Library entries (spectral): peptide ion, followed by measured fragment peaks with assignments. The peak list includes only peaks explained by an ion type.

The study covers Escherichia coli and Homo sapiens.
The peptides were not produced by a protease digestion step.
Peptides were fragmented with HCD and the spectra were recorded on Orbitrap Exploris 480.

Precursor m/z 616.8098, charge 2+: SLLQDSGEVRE
173.129	80	a2
201.124	64	b2
242.150	20	int. LQ
244.093	5	int. QD
304.162	8	y2
314.208	11	b3
357.178	6	int. LQD
403.231	15	y3
451.205	12	y8-H2O(2+)
460.208	4	y8(2+)
508.236	4	y9-NH3(2+)
516.751	4	y9(2+)
532.274	4	y4
589.294	17	y5
607.810	13	prec-H2O(2+)
676.327	50	y6
773.342	5	y7-H2O
791.354	100	y7
901.401	8	y8-H2O
902.388	26	y8-NH3
919.413	81	y8
1032.496	42	y9
Conf.: 99%

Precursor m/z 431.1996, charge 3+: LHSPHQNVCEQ
110.071	87	immonium H
130.050	91	y1-NH3
147.076	54	y1
223.156	25	a2
251.150	100	b2
338.182	20	b3
407.701	73	b7(2+)
457.235	27	b8(2+)
508.741	27	b9(2+)
564.254	16	b10-H2O(2+)
Conf.: 99%